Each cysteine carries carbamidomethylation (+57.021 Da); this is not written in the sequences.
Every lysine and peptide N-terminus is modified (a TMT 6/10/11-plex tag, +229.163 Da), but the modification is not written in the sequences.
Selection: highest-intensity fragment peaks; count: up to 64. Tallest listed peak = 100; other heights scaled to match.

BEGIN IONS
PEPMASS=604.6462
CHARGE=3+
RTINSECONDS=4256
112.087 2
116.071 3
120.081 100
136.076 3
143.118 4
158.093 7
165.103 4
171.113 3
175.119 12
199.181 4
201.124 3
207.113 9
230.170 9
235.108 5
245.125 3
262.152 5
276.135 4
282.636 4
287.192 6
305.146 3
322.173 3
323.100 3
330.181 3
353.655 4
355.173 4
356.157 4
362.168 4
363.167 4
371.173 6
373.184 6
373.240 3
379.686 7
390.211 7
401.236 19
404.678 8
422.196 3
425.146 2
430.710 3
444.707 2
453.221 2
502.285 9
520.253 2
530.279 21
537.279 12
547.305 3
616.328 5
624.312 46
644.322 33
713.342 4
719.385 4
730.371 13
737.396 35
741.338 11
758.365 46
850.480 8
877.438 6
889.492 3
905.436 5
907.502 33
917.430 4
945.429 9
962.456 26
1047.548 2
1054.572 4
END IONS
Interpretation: GNENNFGLLSFQSR (prob. 0.99)
Modifications: only the fixed ones
Monoisotopic mass: 1810.9165 Da
Mass error: +0.1 ppm
Bonds covered: 13 of 13
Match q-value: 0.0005
Protein: GH05406p (mRpS30, Q9VXP3)
Residues: 307-320
Stretches of unproven order: none
What each peak is: [(112.09, "immonium R-NH3"), (120.08, "immonium F"), (143.12, "internal GL-CO"), (158.09, "y1-NH3"), (171.11, "internal GL"), (175.12, "y1"), (201.12, "internal LS"), (207.11, "internal SF-CO"), (230.17, "cleaved tag"), (235.11, "internal SF"), (245.13, "y2-NH3"), (262.15, "y2"), (276.14, "internal FQ"), (287.19, "b1"), (363.17, "internal SFQ"), (373.18, "y3-NH3"), (373.24, "a2"), (390.21, "y3"), (401.24, "b2"), (502.29, "a3"), (520.25, "y4-NH3"), (530.28, "b3"), (537.28, "y4"), (616.33, "a4"), (624.31, "y5"), (644.32, "b4"), (719.39, "y6-H2O"), (730.37, "a5"), (737.40, "y6"), (741.34, "b5-NH3"), (758.37, "b5"), (850.48, "y7"), (877.44, "a6"), (889.49, "y8-H2O"), (905.44, "b6"), (907.50, "y8"), (945.43, "b7-NH3"), (962.46, "b7"), (1054.57, "y9")]

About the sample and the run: The sample material stems from Drosophila melanogaster. Conditions of this sample: extract: iPOND streptavidin pull-down of EdU-labelled nascent chromatin; multiplexed conditions: EdU pulse and thymidine chase replicates. Digestion: trypsin. Precursors were fragmented using HCD.